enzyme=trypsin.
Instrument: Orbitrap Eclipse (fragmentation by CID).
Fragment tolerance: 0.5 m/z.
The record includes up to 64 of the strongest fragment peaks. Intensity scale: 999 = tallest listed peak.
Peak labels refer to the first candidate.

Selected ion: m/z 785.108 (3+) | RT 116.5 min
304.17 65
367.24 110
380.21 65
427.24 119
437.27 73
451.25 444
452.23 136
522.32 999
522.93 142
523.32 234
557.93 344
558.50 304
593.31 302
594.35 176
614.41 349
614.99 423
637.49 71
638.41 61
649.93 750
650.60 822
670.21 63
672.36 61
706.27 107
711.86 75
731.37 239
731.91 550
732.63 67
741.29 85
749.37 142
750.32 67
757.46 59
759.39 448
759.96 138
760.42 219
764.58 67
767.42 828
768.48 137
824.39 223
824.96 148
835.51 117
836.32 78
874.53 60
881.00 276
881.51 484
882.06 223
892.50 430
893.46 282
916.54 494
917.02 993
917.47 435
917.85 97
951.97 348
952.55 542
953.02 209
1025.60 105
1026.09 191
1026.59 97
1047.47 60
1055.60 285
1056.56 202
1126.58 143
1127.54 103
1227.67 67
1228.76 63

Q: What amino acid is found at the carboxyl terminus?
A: Arginine (R)

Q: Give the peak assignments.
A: y2 = 304.17, y3 = 451.25, y4 = 522.32, y5 = 593.31, y7 = 835.51, y8 = 892.50, y9 = 1055.60, y10 = 1126.58, y14²⁺ = 741.29, b6²⁺ = 437.27, b10 = 1227.67, b10²⁺ = 614.41, b11²⁺ = 649.93, b12²⁺ = 731.37, b13²⁺ = 759.96, b14²⁺ = 824.39, b15²⁺ = 881.51, b16²⁺ = 917.02, b17²⁺ = 951.97, y8-H2O = 874.53, b18²⁺ or b8-H2O = 1025.60, y3 iso1 = 452.23, y7 iso1 = 836.32, y8 iso1 = 893.46, y9 iso1 = 1056.56, y10 iso1 = 1127.54, b10 iso1 = 1228.76

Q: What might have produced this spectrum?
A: (+304.21)-AAVVDLLGALAYGELAAFER
Confidence: 99%